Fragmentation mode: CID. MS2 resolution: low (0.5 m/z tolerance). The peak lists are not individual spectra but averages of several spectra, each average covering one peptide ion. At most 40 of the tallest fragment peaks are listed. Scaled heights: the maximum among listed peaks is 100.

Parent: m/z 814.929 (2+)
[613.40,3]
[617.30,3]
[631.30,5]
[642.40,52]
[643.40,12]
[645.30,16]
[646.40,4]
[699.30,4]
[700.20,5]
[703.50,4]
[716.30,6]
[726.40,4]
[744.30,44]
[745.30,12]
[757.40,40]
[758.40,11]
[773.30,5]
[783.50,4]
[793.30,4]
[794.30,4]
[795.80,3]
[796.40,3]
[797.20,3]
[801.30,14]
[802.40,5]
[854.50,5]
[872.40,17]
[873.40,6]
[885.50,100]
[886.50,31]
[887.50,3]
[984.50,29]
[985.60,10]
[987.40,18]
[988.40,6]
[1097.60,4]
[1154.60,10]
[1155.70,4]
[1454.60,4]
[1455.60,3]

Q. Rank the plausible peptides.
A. VMMLGLVGADPEQLR [0.99]

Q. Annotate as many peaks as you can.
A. 617.30 (a(6)), 642.40 (y(5)), 643.40 (y(5) 13C), 645.30 (b(6)), 646.40 (b(6) 13C), 716.30 (a(7)), 726.40 (b(7)-H2O), 744.30 (b(7)), 745.30 (b(7) 13C), 757.40 (y(6)), 758.40 (y(6) 13C), 773.30 (a(8)), 783.50 (b(8)-H2O), 801.30 (b(8)), 802.40 (b(8) 13C), 854.50 (b(9)-H2O), 872.40 (b(9)), 873.40 (b(9) 13C), 885.50 (y(8)), 886.50 (y(8) 13C), 984.50 (y(9)), 985.60 (y(9) 13C), 987.40 (b(10)), 988.40 (b(10) 13C), 1097.60 (y(10)), 1154.60 (y(11)), 1155.70 (y(11) 13C), 1454.60 (b(14)), 1455.60 (b(14) 13C)

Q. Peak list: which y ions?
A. y5, y6, y8, y9, y10 and y11.

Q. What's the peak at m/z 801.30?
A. The ion at m/z 801.30 is b(8), corresponding to the first 8 residues (VMMLGLVG), charge 1+.